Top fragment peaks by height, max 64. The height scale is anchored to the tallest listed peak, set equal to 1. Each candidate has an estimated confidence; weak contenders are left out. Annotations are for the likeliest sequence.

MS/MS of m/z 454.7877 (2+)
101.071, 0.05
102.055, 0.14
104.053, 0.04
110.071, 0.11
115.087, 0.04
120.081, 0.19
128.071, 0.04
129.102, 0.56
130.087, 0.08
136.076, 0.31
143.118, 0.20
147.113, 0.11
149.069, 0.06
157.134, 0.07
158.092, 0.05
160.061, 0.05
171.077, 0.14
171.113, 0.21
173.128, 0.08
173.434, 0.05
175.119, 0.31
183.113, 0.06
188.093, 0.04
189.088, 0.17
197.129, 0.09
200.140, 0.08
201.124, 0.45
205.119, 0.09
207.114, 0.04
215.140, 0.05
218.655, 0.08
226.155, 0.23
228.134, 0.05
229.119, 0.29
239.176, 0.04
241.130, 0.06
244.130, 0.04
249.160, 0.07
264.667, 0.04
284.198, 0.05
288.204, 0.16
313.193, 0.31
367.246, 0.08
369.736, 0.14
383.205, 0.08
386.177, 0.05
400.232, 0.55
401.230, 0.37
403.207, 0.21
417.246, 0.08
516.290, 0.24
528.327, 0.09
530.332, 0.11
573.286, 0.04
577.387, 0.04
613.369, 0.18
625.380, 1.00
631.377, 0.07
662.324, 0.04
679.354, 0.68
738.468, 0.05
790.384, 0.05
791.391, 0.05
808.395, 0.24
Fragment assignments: 175.119 -> y1 +R, 400.232 -> y4 +PGA, 528.327 -> y5 +K, 264.667 -> y5^2+, 625.380 -> y6 +P, 313.193 -> y6^2+, 738.468 -> y7 +L, 369.736 -> y7^2+, 171.113 -> b2 +GL, 284.198 -> b3 +L, 158.092 -> y1-17, 383.205 -> y4-17, 143.118 -> a2
Top candidate: GLLPKPGAR (0.99)
Modifications: none
Molecular formula: C41H73N13O10
Monoisotopic mass: 907.5603 Da
Error: +0.6 ppm
Bond coverage: 5 of 8
From protein: Solute carrier organic anion transporter family member 2A1 (Slco2a1, Q9EPT5)
Taxon: Mus musculus
Observed mass: 907.561 Da
Order not shown by the fragments: G1-L2, P6-A8

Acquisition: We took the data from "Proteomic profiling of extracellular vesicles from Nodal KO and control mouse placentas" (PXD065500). Biological source: Mus musculus. EVs from digested placenta isolated by size exclusion chromatography; proteins stacked in SDS-PAGE gel band, reduced, alkylated, trypsin digested; nanoLC EASY-Spray C18, 3 h gradient, Orbitrap Fusion, HCD. Recorded for this sample: material: placental extracellular vesicles; time: embryonic day 10.5; extract: size exclusion chromatography EVs, gel band. Enzyme used for proteolysis: trypsin. The instrument used was Orbitrap Fusion.